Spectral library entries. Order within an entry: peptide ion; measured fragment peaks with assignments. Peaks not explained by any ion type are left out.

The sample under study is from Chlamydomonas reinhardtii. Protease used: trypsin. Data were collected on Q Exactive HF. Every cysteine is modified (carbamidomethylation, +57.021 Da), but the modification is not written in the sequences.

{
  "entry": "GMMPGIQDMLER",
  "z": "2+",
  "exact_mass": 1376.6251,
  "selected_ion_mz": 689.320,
  "mz": [1058.528,961.471,791.370,548.284,663.312,904.449,774.341,175.119,511.251,189.069,155.081,268.165,161.074],
  "int": [100,39,27,10,7,6,4,2,2,2,2,1,1],
  "assignment": ["y9","y8","y6","y4","y5","y7","y6-17","y1","int(PGIQD)","b2","int(PG)","int(PGI)","a2"]
}
How sure: very high, 99%

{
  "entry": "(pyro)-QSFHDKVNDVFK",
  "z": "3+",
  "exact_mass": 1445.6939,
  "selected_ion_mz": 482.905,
  "mz": [622.328,598.224,120.081,726.319,1054.463,721.377,807.378,294.181,129.102,797.394,1037.436,147.113,329.145,508.280,130.086,276.169,825.387,551.285],
  "int": [100,53,40,39,34,28,25,22,17,17,14,13,10,9,9,6,6,5],
  "assignment": ["y5","b5","imm F","b6","b9","y6","b7-18","y2","y1-18","a7","b9-17","y1","int(VND)","y4","y1-17","y2-18","b7","y9^2"]
}
How sure: very high, 99%

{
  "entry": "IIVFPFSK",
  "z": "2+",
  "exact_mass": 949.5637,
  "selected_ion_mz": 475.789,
  "mz": [478.266,625.330,199.180,120.081,234.145,245.128,332.159,227.174,147.113,129.102],
  "int": [100,35,16,12,12,11,9,7,5,4],
  "assignment": ["y4","y5","a2","imm F","y2","int(FP)","int(PFS)","b2","y1","y1-18"]
}
How sure: very high, 99%